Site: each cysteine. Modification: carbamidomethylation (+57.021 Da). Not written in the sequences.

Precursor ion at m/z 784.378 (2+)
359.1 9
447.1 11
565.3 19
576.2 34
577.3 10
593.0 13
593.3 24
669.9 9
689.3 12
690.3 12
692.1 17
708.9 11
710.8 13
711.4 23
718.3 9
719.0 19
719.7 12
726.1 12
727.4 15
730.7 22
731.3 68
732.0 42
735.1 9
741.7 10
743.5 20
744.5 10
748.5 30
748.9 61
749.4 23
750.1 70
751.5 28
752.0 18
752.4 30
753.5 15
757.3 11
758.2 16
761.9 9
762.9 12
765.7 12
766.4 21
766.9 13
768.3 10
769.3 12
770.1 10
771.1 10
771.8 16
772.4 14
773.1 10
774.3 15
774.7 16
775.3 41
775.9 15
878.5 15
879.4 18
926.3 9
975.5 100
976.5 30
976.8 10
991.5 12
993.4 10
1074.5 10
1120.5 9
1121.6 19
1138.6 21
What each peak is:
y8: 878.5
y9 +P: 975.5
y10 +Y: 1138.6
y13++ +PNF: 748.9
b5: 593.3
b10: 1120.5
y10-NH3: 1121.6
b5-NH3: 576.2
a5: 565.3
prec-H2O++: 775.3
b5-NH3 isotope: 577.3
y9 isotope: 976.5
Proposed peptide: APNFYPGEPM(+15.99)SLTK
Posterior probability: 90%
Theoretical neutral mass: 1566.7388 Da
Cleavages seen: 5 of 13
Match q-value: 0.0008
Observed mass: 1566.741 Da
Order taken from the database: P2-F4, G7-M10, S11-K14

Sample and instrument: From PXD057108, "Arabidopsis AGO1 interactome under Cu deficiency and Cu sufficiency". Species sampled: Arabidopsis thaliana. Cleavage enzyme: trypsin. Which instrument and fragmentation? Orbitrap Fusion and CID. Expect fragment mass errors of up to 0.5 m/z.